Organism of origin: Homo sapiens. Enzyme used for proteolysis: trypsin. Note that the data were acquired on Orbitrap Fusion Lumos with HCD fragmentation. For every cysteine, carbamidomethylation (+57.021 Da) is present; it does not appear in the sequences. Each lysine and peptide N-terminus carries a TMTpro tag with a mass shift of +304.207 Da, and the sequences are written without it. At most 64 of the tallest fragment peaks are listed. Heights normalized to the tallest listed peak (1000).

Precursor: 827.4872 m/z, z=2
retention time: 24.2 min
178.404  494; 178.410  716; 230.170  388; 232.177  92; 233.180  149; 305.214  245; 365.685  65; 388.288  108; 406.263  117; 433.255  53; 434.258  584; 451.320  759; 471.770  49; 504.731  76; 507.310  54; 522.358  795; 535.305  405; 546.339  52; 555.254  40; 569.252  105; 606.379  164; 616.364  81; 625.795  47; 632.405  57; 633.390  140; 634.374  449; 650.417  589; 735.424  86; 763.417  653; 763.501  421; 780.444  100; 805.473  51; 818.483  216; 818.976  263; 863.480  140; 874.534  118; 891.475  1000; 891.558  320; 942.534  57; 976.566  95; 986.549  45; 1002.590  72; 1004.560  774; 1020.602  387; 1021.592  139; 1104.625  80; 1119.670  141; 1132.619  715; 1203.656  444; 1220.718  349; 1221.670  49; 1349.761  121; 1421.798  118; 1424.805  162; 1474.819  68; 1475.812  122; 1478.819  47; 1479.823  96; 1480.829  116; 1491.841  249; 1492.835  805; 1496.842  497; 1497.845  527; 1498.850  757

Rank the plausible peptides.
{"ETVEQLQAK": 0.99}

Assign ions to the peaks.
whole tag = 305.214, a1 = 406.263, b1 = 434.258, y1 = 451.320, a2 = 507.310, y2 = 522.358, b2 = 535.305, a3 = 606.379, b3-H2O = 616.364, y3-H2O = 632.405, y3-NH3 = 633.390, b3 = 634.374, y3 = 650.417, a4 = 735.424, b4 = 763.417, y4 = 763.501, parent-H2O 2+ = 818.483, parent-NH3 2+ = 818.976, a5 = 863.480, y5-NH3 = 874.534, b5 = 891.475, y5 = 891.558, a6 = 976.566, b6-H2O = 986.549, y6-H2O = 1002.590, b6 = 1004.560, y6 = 1020.602, a7 = 1104.625, y7 = 1119.670, b7 = 1132.619, b8 = 1203.656, y8 = 1220.718

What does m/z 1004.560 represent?
m/z 1004.560 is b6: the first 6 residues (ETVEQL), charge 1+.

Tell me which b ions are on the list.
b1, b2, b3, b4, b5, b6, b7 and b8.

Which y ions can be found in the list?
y1, y2, y3, y4, y5, y6, y7 and y8.